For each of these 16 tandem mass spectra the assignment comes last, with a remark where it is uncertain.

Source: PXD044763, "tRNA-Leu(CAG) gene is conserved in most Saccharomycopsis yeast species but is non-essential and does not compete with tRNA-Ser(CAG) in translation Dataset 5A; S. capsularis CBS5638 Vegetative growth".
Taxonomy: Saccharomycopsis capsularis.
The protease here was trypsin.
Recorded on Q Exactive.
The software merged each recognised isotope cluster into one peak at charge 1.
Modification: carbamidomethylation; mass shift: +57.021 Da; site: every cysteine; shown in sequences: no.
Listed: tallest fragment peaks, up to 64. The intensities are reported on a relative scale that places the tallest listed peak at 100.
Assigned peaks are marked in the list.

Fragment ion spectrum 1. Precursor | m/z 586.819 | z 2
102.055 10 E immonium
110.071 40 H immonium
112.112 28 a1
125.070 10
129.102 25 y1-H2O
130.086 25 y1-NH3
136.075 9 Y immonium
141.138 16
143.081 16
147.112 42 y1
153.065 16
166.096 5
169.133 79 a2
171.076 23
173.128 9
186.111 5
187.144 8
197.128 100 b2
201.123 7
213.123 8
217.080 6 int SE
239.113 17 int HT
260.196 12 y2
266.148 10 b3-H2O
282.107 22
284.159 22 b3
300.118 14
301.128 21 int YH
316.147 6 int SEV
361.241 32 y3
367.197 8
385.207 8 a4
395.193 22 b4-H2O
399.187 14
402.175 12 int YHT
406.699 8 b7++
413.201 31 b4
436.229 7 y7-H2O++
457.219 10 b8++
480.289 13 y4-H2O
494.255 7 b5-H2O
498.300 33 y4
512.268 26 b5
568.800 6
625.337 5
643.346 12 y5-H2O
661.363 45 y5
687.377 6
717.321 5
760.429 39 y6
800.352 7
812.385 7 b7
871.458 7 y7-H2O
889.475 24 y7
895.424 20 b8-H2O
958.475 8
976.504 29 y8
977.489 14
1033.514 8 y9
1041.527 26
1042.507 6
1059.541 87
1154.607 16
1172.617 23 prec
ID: [Delta:H(2)C(2)]-IGSEVYHTLK
Certainty: speculative
Measured neutral mass: 1171.623 Da

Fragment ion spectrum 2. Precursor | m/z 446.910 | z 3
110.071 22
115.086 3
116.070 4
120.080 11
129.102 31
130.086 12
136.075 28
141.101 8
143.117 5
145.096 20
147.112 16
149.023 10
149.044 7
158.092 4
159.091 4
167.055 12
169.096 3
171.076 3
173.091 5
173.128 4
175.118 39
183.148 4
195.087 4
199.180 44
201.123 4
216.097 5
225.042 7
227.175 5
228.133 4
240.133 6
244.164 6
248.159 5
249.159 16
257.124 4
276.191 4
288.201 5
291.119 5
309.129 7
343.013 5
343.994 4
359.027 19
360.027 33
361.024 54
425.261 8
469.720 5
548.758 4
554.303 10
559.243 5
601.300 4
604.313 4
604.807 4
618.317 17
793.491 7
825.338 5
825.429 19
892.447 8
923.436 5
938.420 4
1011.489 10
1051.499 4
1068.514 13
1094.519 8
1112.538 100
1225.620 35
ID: no reliable match
Measured neutral mass: 1337.708 Da

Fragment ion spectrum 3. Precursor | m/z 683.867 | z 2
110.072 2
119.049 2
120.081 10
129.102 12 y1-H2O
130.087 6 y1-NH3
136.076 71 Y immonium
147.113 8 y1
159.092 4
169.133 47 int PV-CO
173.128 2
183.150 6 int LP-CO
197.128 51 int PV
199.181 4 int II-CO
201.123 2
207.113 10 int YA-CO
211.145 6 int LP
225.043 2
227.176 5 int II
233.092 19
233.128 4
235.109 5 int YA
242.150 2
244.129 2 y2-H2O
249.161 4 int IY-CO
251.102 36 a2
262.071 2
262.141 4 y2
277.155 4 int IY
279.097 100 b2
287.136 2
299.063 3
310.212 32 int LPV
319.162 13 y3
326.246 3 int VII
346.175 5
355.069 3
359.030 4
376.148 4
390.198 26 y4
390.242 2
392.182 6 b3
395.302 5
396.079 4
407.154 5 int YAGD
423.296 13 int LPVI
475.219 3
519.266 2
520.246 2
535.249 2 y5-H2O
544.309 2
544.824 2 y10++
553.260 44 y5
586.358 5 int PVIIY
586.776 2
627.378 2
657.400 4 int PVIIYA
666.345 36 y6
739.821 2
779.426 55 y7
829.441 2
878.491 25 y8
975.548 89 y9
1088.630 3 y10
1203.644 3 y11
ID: YDLPVIIYAGDK
Certainty: firm
PTMs: none | Molecular formula: C65H99N13O19 | Measured neutral mass: 1365.719 Da

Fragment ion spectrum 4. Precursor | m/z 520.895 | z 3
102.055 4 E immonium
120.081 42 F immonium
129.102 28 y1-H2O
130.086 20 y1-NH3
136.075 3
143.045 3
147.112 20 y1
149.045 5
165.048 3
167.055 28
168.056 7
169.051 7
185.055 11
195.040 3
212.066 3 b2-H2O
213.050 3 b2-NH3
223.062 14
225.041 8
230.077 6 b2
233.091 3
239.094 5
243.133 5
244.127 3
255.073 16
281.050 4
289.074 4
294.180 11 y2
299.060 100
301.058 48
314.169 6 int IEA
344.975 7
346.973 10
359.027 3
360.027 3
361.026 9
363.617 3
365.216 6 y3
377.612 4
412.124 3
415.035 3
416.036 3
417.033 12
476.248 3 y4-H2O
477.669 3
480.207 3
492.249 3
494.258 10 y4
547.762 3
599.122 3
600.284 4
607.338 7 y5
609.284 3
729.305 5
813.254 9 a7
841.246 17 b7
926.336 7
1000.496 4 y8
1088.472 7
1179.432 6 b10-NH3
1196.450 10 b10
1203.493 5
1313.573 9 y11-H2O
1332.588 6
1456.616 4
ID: DNDSELEIIEAFK plus a calcium ion in place of two protons (+37.947 Da), site not determined
Certainty: good
Measured neutral mass: 1559.663 Da

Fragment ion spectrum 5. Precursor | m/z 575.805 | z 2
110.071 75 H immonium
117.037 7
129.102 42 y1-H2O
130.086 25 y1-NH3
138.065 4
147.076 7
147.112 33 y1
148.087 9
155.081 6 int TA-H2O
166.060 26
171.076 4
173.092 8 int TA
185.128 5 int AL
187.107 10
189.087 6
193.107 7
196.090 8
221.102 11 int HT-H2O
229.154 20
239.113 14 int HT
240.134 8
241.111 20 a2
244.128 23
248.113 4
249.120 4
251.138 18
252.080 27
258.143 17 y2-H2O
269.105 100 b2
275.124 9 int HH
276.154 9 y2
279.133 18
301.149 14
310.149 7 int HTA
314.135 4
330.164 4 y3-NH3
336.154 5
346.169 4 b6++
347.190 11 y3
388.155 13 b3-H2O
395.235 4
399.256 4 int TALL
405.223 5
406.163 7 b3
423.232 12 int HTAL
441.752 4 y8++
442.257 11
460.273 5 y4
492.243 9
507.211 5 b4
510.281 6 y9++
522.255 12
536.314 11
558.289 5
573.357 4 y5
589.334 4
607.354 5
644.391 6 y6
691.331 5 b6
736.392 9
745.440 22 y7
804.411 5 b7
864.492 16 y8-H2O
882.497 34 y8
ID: MHHTALLAEK
Certainty: firm
PTMs: none | Molecular formula: C50H83N15O14S | Measured neutral mass: 1149.595 Da

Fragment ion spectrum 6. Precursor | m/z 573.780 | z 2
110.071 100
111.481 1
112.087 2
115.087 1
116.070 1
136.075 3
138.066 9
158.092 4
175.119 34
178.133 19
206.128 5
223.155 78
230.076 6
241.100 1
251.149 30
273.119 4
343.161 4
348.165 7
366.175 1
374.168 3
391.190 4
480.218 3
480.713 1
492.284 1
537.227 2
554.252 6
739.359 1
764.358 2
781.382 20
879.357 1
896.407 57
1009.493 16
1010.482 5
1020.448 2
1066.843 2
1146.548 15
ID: unidentified
Measured neutral mass: 1145.545 Da

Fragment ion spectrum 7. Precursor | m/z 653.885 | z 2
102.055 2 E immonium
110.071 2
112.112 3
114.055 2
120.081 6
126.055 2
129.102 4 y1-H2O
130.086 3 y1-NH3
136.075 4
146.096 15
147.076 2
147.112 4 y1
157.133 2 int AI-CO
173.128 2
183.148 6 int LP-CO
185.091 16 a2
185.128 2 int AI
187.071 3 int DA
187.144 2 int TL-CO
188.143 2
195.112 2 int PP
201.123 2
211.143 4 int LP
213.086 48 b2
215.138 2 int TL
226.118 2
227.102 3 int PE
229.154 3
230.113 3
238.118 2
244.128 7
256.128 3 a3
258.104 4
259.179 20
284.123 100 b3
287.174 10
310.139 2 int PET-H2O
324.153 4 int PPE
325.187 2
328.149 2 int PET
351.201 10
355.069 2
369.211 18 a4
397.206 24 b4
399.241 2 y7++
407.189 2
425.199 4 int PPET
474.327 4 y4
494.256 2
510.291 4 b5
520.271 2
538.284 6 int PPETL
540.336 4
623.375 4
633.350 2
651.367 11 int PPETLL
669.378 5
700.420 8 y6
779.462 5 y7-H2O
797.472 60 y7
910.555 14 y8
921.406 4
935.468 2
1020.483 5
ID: [Delta:H(2)C(2)]-ADAILPPETLLK
Certainty: good
PTMs: an acetaldehyde adduct on the N-terminus | Measured neutral mass: 1305.755 Da

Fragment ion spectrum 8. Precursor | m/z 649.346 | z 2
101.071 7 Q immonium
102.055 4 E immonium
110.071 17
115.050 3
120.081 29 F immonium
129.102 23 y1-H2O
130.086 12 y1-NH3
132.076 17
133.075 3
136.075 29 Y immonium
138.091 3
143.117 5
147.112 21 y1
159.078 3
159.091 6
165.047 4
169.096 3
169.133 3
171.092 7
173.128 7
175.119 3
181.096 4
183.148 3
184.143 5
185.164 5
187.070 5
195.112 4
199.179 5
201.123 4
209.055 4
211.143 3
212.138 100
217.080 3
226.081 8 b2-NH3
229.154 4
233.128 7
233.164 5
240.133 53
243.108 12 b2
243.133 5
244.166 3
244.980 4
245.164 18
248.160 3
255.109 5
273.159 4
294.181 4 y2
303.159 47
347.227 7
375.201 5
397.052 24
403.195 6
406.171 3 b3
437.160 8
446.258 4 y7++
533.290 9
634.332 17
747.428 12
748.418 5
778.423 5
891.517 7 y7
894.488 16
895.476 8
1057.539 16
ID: NQYLIEELFK as its M+1 isotope
Certainty: fair
Measured neutral mass: 1296.677 Da (M+1 peak)

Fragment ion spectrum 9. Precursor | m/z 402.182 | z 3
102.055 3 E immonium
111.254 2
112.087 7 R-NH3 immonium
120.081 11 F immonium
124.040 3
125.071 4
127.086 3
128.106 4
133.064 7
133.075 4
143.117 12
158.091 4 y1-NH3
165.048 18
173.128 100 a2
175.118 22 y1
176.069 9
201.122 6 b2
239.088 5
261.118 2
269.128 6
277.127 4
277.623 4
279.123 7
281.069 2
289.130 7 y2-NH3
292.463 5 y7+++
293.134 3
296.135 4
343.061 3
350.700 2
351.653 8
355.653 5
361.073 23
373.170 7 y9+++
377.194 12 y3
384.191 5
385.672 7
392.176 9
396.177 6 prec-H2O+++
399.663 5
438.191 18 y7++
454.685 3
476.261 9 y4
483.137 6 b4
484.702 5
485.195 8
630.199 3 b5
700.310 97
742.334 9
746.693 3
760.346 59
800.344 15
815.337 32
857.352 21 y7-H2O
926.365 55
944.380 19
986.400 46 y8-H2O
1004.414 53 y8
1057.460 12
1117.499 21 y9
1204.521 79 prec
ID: SLEDFVVAMR plus a calcium ion in place of two protons (+37.947 Da), site not determined
Certainty: good
Measured neutral mass: 1203.524 Da

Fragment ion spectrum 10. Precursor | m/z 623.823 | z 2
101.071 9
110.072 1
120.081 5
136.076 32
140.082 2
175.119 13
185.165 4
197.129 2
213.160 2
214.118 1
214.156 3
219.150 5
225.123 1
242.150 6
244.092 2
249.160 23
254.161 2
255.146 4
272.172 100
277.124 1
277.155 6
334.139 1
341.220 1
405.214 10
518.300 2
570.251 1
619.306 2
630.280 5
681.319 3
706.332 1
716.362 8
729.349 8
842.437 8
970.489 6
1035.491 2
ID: unknown
Measured neutral mass: 1245.631 Da

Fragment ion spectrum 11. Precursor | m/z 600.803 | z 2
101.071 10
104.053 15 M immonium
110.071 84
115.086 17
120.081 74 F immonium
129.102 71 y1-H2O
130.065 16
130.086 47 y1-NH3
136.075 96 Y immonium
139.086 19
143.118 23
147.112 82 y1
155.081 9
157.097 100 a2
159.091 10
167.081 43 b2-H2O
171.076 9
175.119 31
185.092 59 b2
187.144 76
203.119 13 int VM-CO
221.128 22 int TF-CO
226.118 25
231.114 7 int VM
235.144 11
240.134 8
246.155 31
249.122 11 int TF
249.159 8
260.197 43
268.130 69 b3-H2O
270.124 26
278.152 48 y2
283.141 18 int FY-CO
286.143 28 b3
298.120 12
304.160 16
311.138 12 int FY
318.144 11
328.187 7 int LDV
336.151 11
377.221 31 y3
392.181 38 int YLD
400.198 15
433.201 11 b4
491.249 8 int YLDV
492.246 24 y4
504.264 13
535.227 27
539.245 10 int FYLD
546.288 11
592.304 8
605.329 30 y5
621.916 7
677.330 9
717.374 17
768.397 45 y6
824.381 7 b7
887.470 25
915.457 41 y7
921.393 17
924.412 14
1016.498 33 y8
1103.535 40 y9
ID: PSTFYLDVMK
Certainty: firm
PTMs: none | Molecular formula: C56H85N11O16S | Measured neutral mass: 1199.591 Da

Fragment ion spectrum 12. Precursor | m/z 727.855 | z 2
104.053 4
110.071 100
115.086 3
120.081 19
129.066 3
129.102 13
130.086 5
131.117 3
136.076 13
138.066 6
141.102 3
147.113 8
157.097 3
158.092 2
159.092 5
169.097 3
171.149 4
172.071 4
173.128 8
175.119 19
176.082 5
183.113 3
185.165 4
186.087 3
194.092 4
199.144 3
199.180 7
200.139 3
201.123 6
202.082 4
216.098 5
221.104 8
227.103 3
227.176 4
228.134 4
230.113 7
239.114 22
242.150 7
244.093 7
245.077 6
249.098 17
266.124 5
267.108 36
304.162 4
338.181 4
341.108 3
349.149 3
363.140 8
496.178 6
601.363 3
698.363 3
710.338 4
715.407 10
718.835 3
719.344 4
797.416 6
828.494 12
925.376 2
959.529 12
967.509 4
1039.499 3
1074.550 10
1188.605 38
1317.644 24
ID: not identified
Measured neutral mass: 1453.695 Da

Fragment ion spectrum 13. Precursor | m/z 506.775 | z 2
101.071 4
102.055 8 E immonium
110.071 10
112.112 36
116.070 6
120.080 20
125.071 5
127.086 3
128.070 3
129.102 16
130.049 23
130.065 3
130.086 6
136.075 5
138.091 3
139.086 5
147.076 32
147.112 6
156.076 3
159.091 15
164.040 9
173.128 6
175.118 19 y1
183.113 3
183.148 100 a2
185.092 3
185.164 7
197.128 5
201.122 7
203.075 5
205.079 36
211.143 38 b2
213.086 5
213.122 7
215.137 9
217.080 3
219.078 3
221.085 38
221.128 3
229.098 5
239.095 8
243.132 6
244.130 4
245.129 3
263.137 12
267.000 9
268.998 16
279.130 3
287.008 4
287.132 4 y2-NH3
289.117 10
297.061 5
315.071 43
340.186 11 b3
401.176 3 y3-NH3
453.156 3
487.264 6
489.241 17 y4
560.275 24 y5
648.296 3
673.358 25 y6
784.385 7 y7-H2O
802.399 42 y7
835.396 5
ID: [Delta:H(2)C(2)]-ALELAANER
Certainty: fair
Measured neutral mass: 1011.535 Da

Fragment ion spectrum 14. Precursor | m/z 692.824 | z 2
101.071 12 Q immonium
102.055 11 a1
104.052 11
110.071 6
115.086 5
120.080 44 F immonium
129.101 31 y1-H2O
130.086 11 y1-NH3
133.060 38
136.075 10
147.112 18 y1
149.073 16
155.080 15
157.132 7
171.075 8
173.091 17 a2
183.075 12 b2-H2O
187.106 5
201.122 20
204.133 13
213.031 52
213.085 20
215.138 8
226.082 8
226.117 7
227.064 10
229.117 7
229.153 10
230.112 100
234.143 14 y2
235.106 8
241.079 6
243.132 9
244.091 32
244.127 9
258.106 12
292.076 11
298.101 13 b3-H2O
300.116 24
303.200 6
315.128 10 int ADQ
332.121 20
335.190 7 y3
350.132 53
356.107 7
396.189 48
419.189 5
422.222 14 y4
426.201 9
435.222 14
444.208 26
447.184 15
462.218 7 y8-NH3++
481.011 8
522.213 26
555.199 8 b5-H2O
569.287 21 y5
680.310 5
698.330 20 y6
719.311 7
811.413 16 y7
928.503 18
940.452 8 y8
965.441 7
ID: EADQELEFSTSK as its M+1 isotope
Certainty: good
PTMs: none | Molecular formula: C58H90N14O25 | Measured neutral mass: 1383.633 Da (M+1 peak)

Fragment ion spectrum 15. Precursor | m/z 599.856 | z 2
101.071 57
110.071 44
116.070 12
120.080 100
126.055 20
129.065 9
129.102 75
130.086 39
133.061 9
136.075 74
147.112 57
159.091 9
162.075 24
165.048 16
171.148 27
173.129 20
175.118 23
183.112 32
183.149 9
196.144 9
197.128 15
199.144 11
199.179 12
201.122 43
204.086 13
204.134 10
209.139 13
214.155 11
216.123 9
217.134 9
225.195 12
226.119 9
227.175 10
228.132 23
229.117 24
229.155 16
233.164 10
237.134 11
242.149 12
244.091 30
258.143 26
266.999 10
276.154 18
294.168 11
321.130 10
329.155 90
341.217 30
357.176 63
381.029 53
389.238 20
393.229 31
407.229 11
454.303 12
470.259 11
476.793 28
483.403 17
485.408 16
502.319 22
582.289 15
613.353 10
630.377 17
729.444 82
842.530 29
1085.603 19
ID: no reliable match
Measured neutral mass: 1197.697 Da

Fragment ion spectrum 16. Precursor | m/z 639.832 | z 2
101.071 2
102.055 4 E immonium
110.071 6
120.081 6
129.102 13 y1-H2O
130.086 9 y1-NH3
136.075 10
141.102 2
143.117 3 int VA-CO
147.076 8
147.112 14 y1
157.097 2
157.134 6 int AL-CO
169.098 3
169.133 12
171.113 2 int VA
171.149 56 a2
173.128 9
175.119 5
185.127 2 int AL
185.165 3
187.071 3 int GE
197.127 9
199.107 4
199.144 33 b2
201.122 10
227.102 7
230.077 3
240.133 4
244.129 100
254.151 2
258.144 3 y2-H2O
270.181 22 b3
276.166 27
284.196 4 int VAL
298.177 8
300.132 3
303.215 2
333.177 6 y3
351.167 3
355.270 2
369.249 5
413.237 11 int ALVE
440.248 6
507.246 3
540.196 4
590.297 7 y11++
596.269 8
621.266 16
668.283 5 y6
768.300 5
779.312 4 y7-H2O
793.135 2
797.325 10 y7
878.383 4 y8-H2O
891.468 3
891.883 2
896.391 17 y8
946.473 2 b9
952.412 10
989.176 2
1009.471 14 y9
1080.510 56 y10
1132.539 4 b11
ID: VVALVESPEGEK with a sodium ion in place of a proton (+21.982 Da); the site is not settled
Certainty: good
Measured neutral mass: 1277.649 Da